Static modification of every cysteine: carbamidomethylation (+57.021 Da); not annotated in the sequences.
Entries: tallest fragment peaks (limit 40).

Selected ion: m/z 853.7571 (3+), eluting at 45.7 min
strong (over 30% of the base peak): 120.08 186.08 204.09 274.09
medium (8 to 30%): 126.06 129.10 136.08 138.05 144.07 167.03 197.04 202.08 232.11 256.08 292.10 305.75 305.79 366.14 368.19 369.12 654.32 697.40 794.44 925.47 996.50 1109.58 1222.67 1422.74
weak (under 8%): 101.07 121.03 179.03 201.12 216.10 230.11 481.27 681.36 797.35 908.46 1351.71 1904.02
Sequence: no reliable match
Observed mass: 2558.249 Da

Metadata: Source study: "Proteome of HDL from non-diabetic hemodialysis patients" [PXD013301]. Species: Homo sapiens. The sample: material: HDL from plasma; clinical group: healthy control (potential kidney donor). Proteolysis: trypsin. MS instrument: Q Exactive.